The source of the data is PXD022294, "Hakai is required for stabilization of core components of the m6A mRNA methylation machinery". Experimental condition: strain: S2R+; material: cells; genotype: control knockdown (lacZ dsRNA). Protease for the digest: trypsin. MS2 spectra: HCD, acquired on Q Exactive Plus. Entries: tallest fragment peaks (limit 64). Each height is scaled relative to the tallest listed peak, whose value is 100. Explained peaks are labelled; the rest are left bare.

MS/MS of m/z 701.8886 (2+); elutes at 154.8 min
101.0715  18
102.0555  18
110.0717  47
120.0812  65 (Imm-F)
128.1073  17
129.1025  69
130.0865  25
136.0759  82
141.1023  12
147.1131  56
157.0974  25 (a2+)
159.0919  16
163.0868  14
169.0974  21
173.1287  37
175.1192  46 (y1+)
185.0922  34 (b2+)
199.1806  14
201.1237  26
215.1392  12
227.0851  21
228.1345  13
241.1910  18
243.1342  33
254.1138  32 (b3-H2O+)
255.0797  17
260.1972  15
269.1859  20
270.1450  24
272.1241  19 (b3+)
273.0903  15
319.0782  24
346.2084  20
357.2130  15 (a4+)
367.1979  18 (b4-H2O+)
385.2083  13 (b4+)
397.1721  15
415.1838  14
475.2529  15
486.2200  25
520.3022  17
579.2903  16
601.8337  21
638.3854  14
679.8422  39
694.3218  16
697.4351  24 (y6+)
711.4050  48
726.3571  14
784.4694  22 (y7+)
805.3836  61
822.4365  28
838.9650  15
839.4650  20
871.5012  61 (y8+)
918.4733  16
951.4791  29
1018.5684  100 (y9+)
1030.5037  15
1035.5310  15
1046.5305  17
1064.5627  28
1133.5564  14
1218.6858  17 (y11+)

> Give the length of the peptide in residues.
It has 13 residues.

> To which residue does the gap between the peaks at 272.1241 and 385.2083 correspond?
With a residue mass of 113.0841, leucine or isoleucine (L/I) matches the gap of 113.0842.

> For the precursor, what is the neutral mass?
From (m/z − 1.00728) × 2 we get 1401.763 Da.

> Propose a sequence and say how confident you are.
SPSIFSSPNLVVR, 0.99

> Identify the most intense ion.
m/z 1018.5684 is identified as y9+, representing the last 9 residues (FSSPNLVVR), charge 1+.

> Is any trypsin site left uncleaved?
No site was missed.

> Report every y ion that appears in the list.
y1, y6, y7, y8, y9 and y11.